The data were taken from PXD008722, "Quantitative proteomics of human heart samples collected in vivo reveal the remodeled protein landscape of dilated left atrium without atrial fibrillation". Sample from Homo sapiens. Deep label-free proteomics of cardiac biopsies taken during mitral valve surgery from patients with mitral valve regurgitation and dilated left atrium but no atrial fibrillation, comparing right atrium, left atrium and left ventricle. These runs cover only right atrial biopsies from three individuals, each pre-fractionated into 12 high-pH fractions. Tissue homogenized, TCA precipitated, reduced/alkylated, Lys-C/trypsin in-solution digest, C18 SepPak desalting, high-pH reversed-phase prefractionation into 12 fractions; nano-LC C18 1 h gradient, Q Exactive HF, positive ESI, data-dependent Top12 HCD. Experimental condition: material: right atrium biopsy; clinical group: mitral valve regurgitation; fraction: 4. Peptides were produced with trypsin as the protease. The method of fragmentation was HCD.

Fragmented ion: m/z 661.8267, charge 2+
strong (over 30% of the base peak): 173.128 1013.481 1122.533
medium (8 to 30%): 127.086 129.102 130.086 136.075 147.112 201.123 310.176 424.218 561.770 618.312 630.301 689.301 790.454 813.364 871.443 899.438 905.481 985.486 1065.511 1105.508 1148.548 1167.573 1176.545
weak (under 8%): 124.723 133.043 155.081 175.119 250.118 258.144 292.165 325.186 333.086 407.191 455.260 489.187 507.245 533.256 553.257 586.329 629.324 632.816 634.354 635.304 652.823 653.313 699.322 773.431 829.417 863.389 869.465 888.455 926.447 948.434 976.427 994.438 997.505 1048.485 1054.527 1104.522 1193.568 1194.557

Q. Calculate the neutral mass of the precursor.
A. With 1.00728 as the proton mass, (m/z − 1.00728) × 2 = 1321.639 Da.

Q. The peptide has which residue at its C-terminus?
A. Lysine [K].

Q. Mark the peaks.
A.
- 173.128: a2
- 1122.533: y9
- 1013.481: b9
- 136.075: Y immonium
- 147.112: y1
- 129.102: y1-H2O
- 1148.548: a10
- 561.770: y9^2
- 310.176: y2
- 1105.508: y9-NH3
- 201.123: b2
- 130.086: y1-NH3
- 871.443: a8
- 899.438: b8
- 790.454: y6
- 424.218: y3
- 1176.545: b10
- 689.301: b6
- 905.481: y7
- 618.312: y10^2
- 1065.511: y8
- 985.486: a9
- 634.354: y5
- 653.313: p-NH3^2
- 407.191: y3-NH3
- 1104.522: y9-H2O
- 258.144: b3
- 888.455: y7-NH3
- 1048.485: y8-NH3
- 292.165: y2-H2O
- 489.187: GC[Carbamidomethyl]DR internal
- 133.043: C(cam) immonium
- 553.257: y9-NH3^2
- 773.431: y6-NH3
- 533.256: y8^2
- 325.186: PIN internal
- 507.245: b9^2
- 333.086: GC[Carbamidomethyl]D internal
- 652.823: p-H2O^2

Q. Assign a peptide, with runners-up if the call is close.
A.
* SLGC[Carbamidomethyl]DRPINYK, probability 99%

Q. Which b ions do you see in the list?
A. b2, b3, b6, b8, b9 and b10.

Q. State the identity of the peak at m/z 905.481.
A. m/z 905.481 is assigned as y7, that is, the last 7 residues (DRPINYK), charge 1+.

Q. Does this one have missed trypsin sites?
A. None present.